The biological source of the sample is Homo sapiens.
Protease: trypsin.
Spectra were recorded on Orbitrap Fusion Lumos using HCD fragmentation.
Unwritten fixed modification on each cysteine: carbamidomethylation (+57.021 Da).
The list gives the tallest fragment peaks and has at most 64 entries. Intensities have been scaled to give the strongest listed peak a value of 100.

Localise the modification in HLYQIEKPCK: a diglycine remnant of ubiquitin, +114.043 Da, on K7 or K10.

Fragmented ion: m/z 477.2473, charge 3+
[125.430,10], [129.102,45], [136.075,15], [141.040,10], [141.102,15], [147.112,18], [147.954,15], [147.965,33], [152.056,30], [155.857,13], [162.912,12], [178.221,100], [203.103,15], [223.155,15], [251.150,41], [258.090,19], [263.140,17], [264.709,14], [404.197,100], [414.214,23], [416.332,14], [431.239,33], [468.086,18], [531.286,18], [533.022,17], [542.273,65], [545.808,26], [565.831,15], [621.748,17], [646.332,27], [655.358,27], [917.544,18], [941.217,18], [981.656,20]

The evidence from y_1 at 147.112 and y_3 at 404.197 fits K7 and not K10. It is on K7, making the peptide HLYQIEK[+114.0429]PCK.

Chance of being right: 99%
Marked peaks:
m/z 129.102: y_1-18
m/z 136.075: Y immonium
m/z 147.112: y_1
m/z 223.155: a_2
m/z 251.150: b_2
m/z 404.197: y_3
m/z 414.214: b_3
m/z 542.273: b_4
m/z 646.332: y_4
m/z 655.358: b_5